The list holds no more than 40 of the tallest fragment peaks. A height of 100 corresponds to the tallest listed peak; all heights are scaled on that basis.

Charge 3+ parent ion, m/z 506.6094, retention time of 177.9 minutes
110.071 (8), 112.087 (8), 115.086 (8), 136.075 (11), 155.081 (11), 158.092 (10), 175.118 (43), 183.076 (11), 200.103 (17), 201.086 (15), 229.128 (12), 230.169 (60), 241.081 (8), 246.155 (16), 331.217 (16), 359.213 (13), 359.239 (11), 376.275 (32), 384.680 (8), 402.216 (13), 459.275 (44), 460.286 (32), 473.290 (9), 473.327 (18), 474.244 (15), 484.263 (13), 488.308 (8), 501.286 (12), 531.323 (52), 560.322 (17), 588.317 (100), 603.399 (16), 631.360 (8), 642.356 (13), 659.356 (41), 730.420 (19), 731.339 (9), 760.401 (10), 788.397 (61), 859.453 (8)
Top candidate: (tmt)-TQEAEAQATLAR (prob. 99%)
Modified residues: a TMT 6/10/11-plex tag on the N-terminus
Formula: C60[13C]4H109N18[15N]O23
Matched intensity: 74%
Bonds covered: 10 of 11
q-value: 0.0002
Source protein: Uncharacterized protein (CHLRE_14g622901v5, A0A2K3CY45)
Residues: 677-688
Species: Chlamydomonas reinhardtii
Measured neutral mass: 1516.806 Da
Order not fixed by the main ion series: A6-Q7
Fragment annotation: b3 = 588.32, b5 = 788.40, cleaved tag = 230.17, y5 = 531.32, b2 = 459.28, y1 = 175.12, b4 = 659.36, y4 = 460.29, y7 = 730.42, internal AQ = 200.10, a3 = 560.32, b1 = 331.22, y2 = 246.16, internal EA = 201.09, y6-NH3 = 642.36, y2-NH3 = 229.13, y3 = 359.24, internal EA-H2O = 183.08, y1-NH3 = 158.09, a5 = 760.40, a4 = 631.36, Imm-R-NH3 = 112.09

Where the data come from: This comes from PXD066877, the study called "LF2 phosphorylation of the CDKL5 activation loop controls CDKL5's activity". In terms of species, the sample is from Chlamydomonas reinhardtii. Recorded for this sample: method: TMT 6-plex, Q Exactive Plus. Enzymatic digestion was performed using trypsin. Fragmentation was done with HCD.